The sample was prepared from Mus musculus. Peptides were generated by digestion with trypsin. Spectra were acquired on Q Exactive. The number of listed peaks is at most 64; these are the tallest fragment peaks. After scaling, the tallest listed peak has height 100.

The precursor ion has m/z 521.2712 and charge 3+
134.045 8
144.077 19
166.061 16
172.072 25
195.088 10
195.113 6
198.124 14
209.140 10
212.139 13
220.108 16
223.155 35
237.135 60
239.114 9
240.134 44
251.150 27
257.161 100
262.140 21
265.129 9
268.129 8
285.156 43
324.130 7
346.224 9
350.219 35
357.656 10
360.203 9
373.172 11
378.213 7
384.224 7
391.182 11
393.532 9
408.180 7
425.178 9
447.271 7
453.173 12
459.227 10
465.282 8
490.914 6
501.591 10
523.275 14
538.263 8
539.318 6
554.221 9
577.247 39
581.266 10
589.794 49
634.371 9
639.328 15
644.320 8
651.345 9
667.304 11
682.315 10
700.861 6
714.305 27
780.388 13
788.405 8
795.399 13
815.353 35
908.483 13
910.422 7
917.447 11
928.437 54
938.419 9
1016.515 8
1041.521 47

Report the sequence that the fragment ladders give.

The precursor's neutral mass is 1560.792 Da, given m/z 521.2712 and charge 3+.

The y ions, taken from the C-terminus, build up from water plus a proton (19.018):
y1 134.045: +115.027 = D
y2 262.140: +128.095 = K
y3 391.182: +129.042 = E
y? 577.247: +186.065 = tentatively W, or A + D, or E + G, order unknown
y? 714.305: +137.058 = H
y? 815.353: +101.048 = T
y? 928.437: +113.084 = L/I
y? 1041.521: +113.084 = L/I
The gap from the last y ion to the whole peptide (MH+) is 520.28, which corresponds to a gap, left open

Stepping through the b ions from the N-terminus, beginning from a proton (1.007):
b1 172.072: +171.065 = N with the terminal +57.02
b2 285.156: +113.084 = L/I
b3 384.224: +99.068 = V
b5 634.371: +250.147 = tentatively H + L/I, order unknown

b 384.224 plus y 1041.521 differs from the neutral mass plus two protons by 137.06 = H

The steps fix (+57.02)-NLVHLLTH(186.065 Da)EKD, where a mass stands for residues that they leave open. Read L as L or I.

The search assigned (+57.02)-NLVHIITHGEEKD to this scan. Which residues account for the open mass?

Gap 186.065 -> GE (186.064)
Peptide mass: 1560.790 Da (calculated).

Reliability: 0.85
Ion assignments: 257.16 [a2] | 237.14 [int. VH] | 928.44 [y8] | 589.79 [y10(2+)] | 1041.52 [y9] | 285.16 [b2] | 577.25 [y5] | 815.35 [y7] | 223.16 [int. HI-CO] | 350.22 [int. LVH] | 714.31 [y6] | 251.15 [int. HI] | 172.07 [b1] | 262.14 [y2] | 144.08 [a1] | 639.33 [y11(2+)] | 453.17 [int. HGEE] | 391.18 [y3] | 373.17 [y3-H2O] | 357.66 [y6(2+)] | 209.14 [int. VH-CO] | 195.09 [int. HG] | 634.37 [b5] | 393.53 [y10(3+)] | 425.18 [int. THGE] | 239.11 [int. TH] | 268.13 [b2-NH3] | 134.05 [y1] | 465.28 [int. HIIT] | 384.22 [b3] | 324.13 [int. HGE] | 408.18 [y7(2+)] | 910.42 [y8-H2O]